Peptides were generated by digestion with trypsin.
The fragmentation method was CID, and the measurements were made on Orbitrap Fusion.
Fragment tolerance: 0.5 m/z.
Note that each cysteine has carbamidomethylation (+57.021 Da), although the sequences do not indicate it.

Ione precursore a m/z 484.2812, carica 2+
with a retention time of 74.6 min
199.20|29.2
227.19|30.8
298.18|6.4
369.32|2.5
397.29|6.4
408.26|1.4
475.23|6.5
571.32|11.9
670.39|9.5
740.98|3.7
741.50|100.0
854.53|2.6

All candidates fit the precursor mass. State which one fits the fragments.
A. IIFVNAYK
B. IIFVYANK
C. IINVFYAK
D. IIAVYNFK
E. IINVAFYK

IIAVYNFK, labeled D. Matched b and y ion counts: 3 for A, 3 for B, 3 for C, 8 for D and 3 for E.

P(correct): 0.99
Fragment matches: 408.26 y3, 571.32 y4, 670.39 y5, 741.50 y6, 854.53 y7, 227.19 b2, 298.18 b3, 397.29 b4, 199.20 a2, 369.32 a4, 475.23 parent-H2O(2+)